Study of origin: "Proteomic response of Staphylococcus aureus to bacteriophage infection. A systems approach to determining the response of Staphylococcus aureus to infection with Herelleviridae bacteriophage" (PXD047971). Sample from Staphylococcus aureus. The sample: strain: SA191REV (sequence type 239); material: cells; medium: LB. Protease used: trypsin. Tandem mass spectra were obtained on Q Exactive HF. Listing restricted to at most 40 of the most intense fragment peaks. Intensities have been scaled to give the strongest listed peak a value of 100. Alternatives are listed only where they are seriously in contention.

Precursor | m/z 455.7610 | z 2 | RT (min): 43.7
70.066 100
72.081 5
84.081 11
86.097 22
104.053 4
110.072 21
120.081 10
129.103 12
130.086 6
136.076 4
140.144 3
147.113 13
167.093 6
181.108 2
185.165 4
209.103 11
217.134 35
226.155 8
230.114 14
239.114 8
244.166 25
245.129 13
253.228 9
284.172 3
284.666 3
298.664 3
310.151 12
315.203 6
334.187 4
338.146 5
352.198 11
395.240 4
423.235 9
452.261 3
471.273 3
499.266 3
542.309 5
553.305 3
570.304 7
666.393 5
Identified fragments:
70.07	Imm-P
217.13	a2
244.17	y2
86.10	Imm-L/I
110.07	Imm-H
245.13	b2
147.11	y1
310.15	int. THA
129.10	y1-H2O
352.20	int. LTH
84.08	Imm-K-NH3
209.10	int. HA
120.08	Imm-F
423.24	int. LTHA
226.16	y2-H2O
239.11	int. TH
315.20	y3
130.09	y1-NH3
666.39	y6
334.19	int. LTH-H2O
553.31	y5
499.27	int. FLTH
452.26	y4
298.66	b5++
181.11	int. HA-CO
Possible sequences:
1. PFLTHAPK (near certain)
Formula: C44H67N11O10
Explained intensity: 82%
Bond coverage: 6 of 7
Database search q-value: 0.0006
Protein: Methionine--tRNA ligase (metG, P67578)
Position in protein: 473-480
Measured neutral mass: 909.507 Da
Order taken from the database: P1-F2